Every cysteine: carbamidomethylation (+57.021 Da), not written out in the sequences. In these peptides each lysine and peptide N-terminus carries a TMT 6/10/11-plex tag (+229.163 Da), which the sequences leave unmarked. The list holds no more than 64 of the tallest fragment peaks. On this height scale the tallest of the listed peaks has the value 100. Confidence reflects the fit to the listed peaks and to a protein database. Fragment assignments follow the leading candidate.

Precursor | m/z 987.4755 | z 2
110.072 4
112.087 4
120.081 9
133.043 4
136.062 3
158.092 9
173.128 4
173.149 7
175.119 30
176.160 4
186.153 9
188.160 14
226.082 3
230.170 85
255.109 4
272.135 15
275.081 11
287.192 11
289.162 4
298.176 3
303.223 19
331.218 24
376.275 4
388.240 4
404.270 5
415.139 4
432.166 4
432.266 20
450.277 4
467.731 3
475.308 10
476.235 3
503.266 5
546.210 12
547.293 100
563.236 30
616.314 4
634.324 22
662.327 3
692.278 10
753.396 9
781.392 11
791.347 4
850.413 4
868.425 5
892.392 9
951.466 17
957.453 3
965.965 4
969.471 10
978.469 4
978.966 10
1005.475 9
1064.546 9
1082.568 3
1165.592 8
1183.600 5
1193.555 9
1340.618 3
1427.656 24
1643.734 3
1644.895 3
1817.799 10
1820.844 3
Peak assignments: y1 at 175.119, y2 at 289.162, y4 at 563.236, y5 at 692.278, y6 at 791.347, y7 at 892.392, y8 at 1005.475, y10 at 1193.555, y11 at 1340.618, y12 at 1427.656, y14 at 1643.734, b1 at 331.218, b2 at 432.266, b3 at 547.293, b4 at 634.324, b5 at 781.392, b6 at 868.425, b7 at 969.471, b9 at 1183.600, y1-NH3 at 158.092, y2-NH3 at 272.135, y3-NH3 at 432.166, y4-NH3 at 546.210, b4-H2O at 616.314, b6-H2O at 850.413, b7-H2O at 951.466, b8-H2O at 1064.546, b9-H2O at 1165.592, a1 at 303.223, a2 at 404.270, a5 at 753.396, p-H2O++ at 978.469, p-NH3++ at 978.966, internal NC at 275.081, imm R-NH3 at 112.087, imm F at 120.081, imm C(cam) at 133.043, whole tag at 230.170
ID: TTDSFSTLTVENCNR
Probability: 99%
Calculated mass: 1972.9363 Da | Protein match: Titin (Ttn, A2ASS6) | Position in protein: 30195-30209 | Species: Mus musculus

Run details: The sample analysed here came from Mus musculus. Sample details: strain: C57BL/6 background; material: tibialis anterior muscle; health: mixed: healthy and Duchenne muscular dystrophy models; time: 80 weeks of age; multiplexed genotypes: wild type, mdx, mdx52 (3 mice each); fraction: IEF fraction 33. Peptides were produced with trypsin as the protease. Spectra were recorded on Q Exactive using HCD fragmentation.